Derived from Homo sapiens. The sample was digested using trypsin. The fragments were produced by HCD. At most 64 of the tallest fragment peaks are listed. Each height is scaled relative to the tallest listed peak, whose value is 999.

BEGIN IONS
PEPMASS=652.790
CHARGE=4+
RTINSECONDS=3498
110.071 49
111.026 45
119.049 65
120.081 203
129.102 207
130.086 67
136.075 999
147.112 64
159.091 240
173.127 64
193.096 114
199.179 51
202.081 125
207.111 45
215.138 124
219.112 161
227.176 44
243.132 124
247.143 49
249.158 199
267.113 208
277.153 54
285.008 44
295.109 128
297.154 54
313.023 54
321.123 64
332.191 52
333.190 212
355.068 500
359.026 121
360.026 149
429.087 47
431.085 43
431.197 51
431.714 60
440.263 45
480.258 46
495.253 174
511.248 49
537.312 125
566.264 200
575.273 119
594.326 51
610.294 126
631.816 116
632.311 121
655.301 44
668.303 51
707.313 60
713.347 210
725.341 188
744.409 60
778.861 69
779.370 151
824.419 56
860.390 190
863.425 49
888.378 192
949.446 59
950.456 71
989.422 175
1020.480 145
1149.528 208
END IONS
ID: GDHTTGVGYYMYIEASHMVYGQK selected as M+1
Posterior probability: 50%
Also possible: GDHTTGVGYYMYIEASHMVYGQ[Deamidated]K [40%]
Organism: Homo sapiens | Neutral mass: 2607.131 Da (M+1 peak)
Ion assignments (top candidate):
110.07  imm H
129.10  y1-H2O
130.09  y1-NH3
136.08  imm Y
147.11  y1
332.19  y3
431.71  y7^2
495.25  y4
566.26  y10-H2O^2
575.27  y10^2
594.33  y5
631.82  y11^2
668.30  b7
707.31  b8-H2O
713.35  y12^2
778.86  y13^2
860.39  y14^2
888.38  b9
949.45  y8
950.46  y8 M+1
1020.48  y9
1149.53  y10